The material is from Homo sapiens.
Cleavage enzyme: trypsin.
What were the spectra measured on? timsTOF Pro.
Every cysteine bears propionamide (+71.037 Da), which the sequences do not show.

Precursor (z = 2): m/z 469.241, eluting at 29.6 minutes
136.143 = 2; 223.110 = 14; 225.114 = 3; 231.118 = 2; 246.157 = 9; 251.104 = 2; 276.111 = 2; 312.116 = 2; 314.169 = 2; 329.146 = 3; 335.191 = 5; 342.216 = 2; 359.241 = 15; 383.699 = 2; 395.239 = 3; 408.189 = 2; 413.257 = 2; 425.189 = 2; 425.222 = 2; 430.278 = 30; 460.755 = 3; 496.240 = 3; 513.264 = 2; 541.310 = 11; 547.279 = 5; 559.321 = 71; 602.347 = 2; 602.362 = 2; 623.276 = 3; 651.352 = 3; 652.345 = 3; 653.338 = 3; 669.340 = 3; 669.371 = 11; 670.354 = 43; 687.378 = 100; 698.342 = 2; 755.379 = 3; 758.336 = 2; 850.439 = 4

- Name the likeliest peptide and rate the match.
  {"SYQEALAR": "very high"}

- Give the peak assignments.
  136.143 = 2 [?]; 223.110 = 14 [a2]; 225.114 = 3 [?]; 231.118 = 2 [?]; 246.157 = 9 [y2]; 251.104 = 2 [b2]; 276.111 = 2 [?]; 312.116 = 2 [?]; 314.169 = 2 [int(EAL)]; 329.146 = 3 [int(QEA)]; 335.191 = 5 [y6-H2O++]; 342.216 = 2 [y3-NH3]; 359.241 = 15 [y3]; 383.699 = 2 [?]; 395.239 = 3 [?]; 408.189 = 2 [?]; 413.257 = 2 [?]; 425.189 = 2 [?]; 425.222 = 2 [?]; 430.278 = 30 [y4]; 460.755 = 3 [?]; 496.240 = 3 [?]; 513.264 = 2 [?]; 541.310 = 11 [y5-H2O]; 547.279 = 5 [?]; 559.321 = 71 [y5]; 602.347 = 2 [?]; 602.362 = 2 [?]; 623.276 = 3 [?]; 651.352 = 3 [?]; 652.345 = 3 [?]; 653.338 = 3 [?]; 669.340 = 3 [?]; 669.371 = 11 [y6-H2O]; 670.354 = 43 [y6-NH3]; 687.378 = 100 [y6]; 698.342 = 2 [?]; 755.379 = 3 [?]; 758.336 = 2 [?]; 850.439 = 4 [y7]

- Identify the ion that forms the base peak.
  Ion y6 is the peak at m/z 687.378: the last 6 residues (QEALAR), charge 1+.